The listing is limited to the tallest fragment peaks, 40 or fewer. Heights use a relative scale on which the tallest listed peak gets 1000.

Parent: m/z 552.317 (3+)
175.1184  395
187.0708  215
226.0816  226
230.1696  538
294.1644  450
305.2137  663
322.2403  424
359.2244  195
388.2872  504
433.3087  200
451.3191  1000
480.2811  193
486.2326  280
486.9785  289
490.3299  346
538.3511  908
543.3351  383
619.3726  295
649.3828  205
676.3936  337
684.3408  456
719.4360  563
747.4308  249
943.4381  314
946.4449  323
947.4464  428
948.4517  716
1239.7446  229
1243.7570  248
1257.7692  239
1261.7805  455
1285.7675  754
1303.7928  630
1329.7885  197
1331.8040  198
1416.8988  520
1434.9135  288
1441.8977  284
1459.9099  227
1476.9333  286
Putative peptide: K(tmtpro)GEGAQNQSK(tmtpro)
Match confidence: 0.95
Competing matches: -
Modified residues: a TMTpro tag on K1 and a TMTpro tag on K10; Calculated monoisotopic mass: 1653.9295 Da; Matched intensity: 30%; Bond coverage: 6 of 9; Measured neutral mass: 1653.929 Da; Order taken from the database: K1-G2, Q6-Q8
Fragment assignments: 451.3191 = y1 | 538.3511 = y2 | 490.3299 = b2 | 619.3726 = b3 | 676.3936 = b4 | 747.4308 = b5 | 433.3087 = y1-18 | 649.3828 = y3-17 | 719.4360 = a5 | 305.2137 = tag ion

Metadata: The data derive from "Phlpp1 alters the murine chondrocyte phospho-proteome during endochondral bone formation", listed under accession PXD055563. organism=Mus musculus. Conditions of this sample: material: chondrocytes; extract: total protein (unenriched); fraction: 12. The peptides result from digestion with trypsin. MS used: Orbitrap Fusion Lumos.